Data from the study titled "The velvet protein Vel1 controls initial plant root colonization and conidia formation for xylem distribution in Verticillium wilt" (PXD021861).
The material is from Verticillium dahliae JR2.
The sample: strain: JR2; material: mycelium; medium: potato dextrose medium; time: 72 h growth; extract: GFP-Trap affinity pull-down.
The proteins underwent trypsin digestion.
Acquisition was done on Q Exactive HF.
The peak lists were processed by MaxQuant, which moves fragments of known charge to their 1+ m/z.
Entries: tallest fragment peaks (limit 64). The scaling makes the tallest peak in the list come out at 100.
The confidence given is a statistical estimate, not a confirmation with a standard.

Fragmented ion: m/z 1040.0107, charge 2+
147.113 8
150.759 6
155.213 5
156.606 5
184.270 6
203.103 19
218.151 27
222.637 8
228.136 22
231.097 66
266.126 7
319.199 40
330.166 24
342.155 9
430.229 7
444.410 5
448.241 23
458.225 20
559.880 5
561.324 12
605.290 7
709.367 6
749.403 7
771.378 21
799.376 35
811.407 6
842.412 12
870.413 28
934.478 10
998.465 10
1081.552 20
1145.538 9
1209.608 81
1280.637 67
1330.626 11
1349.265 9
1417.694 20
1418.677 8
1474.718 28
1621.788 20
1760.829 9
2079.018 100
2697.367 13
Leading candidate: TEVQFGHAGAFANSTLETAK, confident
Modified residues: none
Chemical formula: C91H139N25O31
Precursor error: -0.0 ppm
Cleavages seen: 15 of 19
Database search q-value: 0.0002
Protein match: ATP citrate synthase (BJF96_g365, A0A2J8D2Y1)
Precursor neutral mass: 2078.007 Da
Fragment matches: 147.113 [y_1]; 203.103 [a_2]; 218.151 [y_2]; 228.136 [internal VQ]; 231.097 [b_2]; 266.126 [internal GHA]; 319.199 [y_3]; 330.166 [b_3]; 342.155 [internal FGH]; 430.229 [y_4-H2O]; 448.241 [y_4]; 458.225 [b_4]; 561.324 [y_5]; 605.290 [b_5]; 709.367 [y_14++]; 749.403 [y_7]; 771.378 [a_7]; 799.376 [b_7]; 811.407 [y_16++]; 842.412 [a_8]; 870.413 [b_8]; 934.478 [y_9]; 998.465 [b_10]; 1081.552 [y_10]; 1145.538 [b_11]; 1209.608 [y_12]; 1280.637 [y_13]; 1330.626 [b_13]; 1417.694 [y_14]; 1474.718 [y_15]; 1621.788 [y_16]; 1760.829 [b_17]; 2079.018 [prec]